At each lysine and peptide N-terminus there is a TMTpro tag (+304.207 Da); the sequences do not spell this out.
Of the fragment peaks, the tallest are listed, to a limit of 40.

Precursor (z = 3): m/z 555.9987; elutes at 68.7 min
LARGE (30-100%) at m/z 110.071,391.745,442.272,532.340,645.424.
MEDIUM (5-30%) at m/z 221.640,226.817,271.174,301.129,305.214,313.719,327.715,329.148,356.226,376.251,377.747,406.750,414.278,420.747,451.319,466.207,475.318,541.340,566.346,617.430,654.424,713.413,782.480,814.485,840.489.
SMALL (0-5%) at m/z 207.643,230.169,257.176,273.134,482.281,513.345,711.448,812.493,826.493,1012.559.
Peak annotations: 110.071 [imm H]; 221.640 [b1(2+)]; 305.214 [cleaved tag]; 327.715 [b3(2+)]; 356.226 [b4(2+)]; 414.278 [a1]; 420.747 [b5(2+)]; 442.272 [b1]; 451.319 [y1]; 654.424 [b3]; 711.448 [b4]; 812.493 [a5]; 826.493 [y4]; 840.489 [b5]; 1012.559 [y6]
Peptide: HLVGEFDLK [80%]; or HVLGEFDLK [15%]
Neutral mass: 1664.974 Da

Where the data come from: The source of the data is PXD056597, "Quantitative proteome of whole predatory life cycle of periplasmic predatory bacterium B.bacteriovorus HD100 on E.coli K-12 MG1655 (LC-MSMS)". Sample organism: Bdellovibrio bacteriovorus HD100. Conditions of this sample: strain: HD100 and K-12 MG1655; material: cell pellet; genotype: wild type; medium: Ca/HEPES buffer. For digestion, trypsin was used. The measurements were made on Orbitrap Fusion Lumos.